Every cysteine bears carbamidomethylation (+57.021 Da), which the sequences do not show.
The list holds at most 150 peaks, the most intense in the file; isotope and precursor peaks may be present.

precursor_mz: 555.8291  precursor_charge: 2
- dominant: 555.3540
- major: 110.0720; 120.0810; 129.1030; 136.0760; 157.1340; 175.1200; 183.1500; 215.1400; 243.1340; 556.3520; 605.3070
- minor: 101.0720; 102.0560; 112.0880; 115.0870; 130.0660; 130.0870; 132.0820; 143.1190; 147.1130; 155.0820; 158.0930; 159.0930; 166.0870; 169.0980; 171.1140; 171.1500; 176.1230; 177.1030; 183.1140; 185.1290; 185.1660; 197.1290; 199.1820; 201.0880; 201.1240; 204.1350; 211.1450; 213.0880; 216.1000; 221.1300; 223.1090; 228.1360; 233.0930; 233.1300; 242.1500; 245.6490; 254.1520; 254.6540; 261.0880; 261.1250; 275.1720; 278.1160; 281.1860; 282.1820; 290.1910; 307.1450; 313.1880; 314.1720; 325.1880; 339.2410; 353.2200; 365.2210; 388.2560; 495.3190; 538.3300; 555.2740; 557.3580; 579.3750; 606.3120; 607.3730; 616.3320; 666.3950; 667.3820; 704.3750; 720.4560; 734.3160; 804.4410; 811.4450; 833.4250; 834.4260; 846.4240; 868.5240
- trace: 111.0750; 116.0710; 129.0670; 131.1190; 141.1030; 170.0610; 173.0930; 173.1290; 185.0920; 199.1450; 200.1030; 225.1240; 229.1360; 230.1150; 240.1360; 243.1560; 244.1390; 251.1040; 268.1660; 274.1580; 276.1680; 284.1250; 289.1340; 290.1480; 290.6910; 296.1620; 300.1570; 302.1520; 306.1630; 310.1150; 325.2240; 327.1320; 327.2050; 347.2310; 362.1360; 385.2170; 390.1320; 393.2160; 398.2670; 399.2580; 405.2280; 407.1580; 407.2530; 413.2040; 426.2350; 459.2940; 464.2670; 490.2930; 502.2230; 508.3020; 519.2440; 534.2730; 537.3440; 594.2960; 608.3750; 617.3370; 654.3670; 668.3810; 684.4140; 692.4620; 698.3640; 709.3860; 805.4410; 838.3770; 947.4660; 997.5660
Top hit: IQ(+0.98)AIQPALAGK [0.99]
Modifications: deamidation on Q2
Molecular formula: C50H87N13O15
Precursor mass error: -0.7 ppm
Backbone bonds with an ion: 8 of 10
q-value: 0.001
Source protein: Polyadenylate-binding protein, cytoplasmic and nuclear (pabp-1, Q7S6N6)
Organism: Neurospora crassa
Observed mass: 1109.644 Da
Annotation: 101.0720 immonium Q, 129.1030 y1-H2O+, 130.0870 y1-NH3+, 147.1130 y1+, 204.1350 y2+, 215.1400 a2+, 225.1240 b2-H2O+, 243.1340 b2+, 244.1390 b2+ iso1, 275.1720 y3+, 296.1620 b3-H2O+, 314.1720 b3+, 388.2560 y4+, 459.2940 y5+, 667.3820 y7-NH3+, 668.3810 y7-NH3+ iso1, 868.5240 y9+, 997.5660 y10+

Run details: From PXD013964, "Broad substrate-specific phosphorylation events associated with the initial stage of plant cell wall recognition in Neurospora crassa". Organism(s): Neurospora crassa. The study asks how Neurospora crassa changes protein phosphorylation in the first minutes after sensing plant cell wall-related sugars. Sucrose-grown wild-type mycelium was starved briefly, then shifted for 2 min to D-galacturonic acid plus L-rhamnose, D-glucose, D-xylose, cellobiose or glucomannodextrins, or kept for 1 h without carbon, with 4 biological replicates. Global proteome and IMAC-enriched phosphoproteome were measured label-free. Conditions of this sample: strain: FGSC 2489; genotype: wild type; medium: Vogel's salts, pre-grown on 2% sucrose; treatment: D-xylose; dose: 2 mM; time: 2 minute. Enzyme used for proteolysis: trypsin. Mass spectrometer used: Q Exactive.